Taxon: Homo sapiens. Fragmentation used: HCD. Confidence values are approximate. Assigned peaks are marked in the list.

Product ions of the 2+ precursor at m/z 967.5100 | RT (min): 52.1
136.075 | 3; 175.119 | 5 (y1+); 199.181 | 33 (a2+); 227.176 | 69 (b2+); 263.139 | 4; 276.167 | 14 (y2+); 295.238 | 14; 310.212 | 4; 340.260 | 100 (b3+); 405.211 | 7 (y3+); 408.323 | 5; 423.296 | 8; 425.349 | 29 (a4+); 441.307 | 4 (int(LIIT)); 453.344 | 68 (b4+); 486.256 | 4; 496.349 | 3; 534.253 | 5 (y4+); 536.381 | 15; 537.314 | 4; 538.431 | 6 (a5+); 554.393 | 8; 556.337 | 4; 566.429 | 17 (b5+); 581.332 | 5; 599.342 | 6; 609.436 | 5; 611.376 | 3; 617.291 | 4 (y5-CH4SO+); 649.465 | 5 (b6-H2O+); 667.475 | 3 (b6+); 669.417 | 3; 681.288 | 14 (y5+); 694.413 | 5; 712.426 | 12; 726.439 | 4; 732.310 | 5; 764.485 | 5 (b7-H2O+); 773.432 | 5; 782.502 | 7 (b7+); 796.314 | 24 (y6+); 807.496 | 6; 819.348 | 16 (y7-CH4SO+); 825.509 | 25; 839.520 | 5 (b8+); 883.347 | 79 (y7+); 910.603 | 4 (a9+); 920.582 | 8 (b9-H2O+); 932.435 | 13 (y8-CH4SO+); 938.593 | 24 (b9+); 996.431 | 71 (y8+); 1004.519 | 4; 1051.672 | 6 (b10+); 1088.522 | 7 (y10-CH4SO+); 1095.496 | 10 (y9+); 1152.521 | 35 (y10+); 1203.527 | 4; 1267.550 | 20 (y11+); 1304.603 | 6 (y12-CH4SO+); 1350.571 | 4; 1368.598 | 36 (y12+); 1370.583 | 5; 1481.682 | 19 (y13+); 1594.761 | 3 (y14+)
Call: ILLIITDGVISDM(+15.99)EETR
Assignment confidence: confident, 99%
Runners-up: none
Chemical formula: C83H144N20O30S
Precursor mass error: -1.2 ppm
Intensity explained: 82%
Bonds covered: 15 of 16
Protein's organism: Homo sapiens
Precursor neutral mass: 1933.005 Da
Order not shown by the fragments: none